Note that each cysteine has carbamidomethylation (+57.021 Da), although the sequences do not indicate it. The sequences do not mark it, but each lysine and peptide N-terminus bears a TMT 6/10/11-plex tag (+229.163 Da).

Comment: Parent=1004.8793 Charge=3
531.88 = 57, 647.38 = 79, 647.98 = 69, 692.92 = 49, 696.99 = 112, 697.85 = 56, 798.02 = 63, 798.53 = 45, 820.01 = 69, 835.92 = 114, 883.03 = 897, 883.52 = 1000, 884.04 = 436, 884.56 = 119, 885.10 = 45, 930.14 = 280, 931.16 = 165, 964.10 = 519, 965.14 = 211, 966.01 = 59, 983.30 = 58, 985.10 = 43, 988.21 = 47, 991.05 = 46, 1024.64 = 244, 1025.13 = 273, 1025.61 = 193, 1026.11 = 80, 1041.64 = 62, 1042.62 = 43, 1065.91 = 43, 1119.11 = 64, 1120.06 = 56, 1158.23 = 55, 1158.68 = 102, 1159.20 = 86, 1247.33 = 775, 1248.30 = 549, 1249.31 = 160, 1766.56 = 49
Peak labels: y3 +GVK (531.88), y7 (930.14), y14++ (798.02), y16++ +P[Oxidation]G (883.52), y19++ +P[Oxidation]GL (1024.64), y22++ +PGL (1158.68), b5 (696.99), b8 +PGL (964.10), b11 +P[Oxidation]GL (1247.33), b19++ (985.10), b20++ +L (1041.64), b5 13C (697.85), y7 13C (931.16), b8 13C (965.14), b11 13C (1248.30)
Best match: GPQGQPGLP[Oxidation]GLP[Oxidation]GPMGPP[Oxidation]GLP[Oxidation]GIDGVK (prob. 20%); GPQGQPGLP[Oxidation]GLP[Oxidation]GPM[Oxidation]GPPGLP[Oxidation]GIDGVK (prob. 10%); GPQGQPGLP[Oxidation]GLP[Oxidation]GP[Oxidation]MGPPGLP[Oxidation]GIDGVK (prob. 5%)
Precursor neutral mass: 3011.616 Da

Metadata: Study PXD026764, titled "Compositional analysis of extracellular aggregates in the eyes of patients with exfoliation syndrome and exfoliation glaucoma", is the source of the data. The sample under study is from Homo sapiens. The sample: material: lens capsule; fraction: 29% acetonitrile elution step. The protease here was trypsin. Fragment spectra were generated by CID and measured on Orbitrap Fusion. The fragment scans are low resolution (about ±0.5 m/z).